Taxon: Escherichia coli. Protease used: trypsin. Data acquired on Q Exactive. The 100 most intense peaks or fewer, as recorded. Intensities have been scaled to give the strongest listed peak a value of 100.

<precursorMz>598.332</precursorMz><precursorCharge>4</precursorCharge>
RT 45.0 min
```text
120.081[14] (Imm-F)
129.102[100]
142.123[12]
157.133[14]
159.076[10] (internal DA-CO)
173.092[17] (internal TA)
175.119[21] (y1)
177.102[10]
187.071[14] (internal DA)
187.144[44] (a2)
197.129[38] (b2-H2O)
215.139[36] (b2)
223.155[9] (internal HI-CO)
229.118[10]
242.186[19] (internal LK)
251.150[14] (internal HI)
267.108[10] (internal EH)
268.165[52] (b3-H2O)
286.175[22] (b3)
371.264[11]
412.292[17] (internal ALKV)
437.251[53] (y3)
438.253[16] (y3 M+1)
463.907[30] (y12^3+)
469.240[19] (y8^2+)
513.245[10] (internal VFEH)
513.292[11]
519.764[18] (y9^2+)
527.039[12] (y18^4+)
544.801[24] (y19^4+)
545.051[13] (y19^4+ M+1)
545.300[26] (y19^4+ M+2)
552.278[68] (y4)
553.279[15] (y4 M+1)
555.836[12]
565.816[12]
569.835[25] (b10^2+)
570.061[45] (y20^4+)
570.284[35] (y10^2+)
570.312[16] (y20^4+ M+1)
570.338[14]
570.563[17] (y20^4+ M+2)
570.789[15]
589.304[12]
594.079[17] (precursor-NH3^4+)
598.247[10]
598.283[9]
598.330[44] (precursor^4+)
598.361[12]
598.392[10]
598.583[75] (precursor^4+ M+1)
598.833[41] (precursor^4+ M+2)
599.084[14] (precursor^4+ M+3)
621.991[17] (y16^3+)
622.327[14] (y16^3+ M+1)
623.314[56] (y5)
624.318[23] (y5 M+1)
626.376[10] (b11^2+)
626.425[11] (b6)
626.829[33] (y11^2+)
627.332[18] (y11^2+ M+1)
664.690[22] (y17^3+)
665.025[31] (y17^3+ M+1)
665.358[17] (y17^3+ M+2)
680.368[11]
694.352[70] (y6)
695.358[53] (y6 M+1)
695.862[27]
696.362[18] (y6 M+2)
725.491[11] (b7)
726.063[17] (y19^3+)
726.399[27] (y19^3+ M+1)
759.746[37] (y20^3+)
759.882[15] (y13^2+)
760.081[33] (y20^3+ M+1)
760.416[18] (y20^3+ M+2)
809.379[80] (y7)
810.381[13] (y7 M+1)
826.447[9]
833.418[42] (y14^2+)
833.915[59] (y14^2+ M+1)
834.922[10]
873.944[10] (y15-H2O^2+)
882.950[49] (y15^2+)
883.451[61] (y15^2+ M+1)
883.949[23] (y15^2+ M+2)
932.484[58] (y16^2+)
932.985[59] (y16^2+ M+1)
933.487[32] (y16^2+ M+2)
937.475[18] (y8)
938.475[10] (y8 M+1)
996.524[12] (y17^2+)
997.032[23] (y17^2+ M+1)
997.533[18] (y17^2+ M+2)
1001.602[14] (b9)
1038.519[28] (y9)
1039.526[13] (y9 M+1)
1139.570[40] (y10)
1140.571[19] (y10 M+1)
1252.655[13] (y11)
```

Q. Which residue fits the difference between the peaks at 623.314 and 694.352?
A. Delta = 71.038; match: alanine (A) (residue mass 71.037).

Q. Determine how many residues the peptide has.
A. 21 amino acid residues.

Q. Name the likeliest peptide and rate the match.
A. LTALKVVFEHITTKDAADYVR
Confidence: 0.99
Next best: none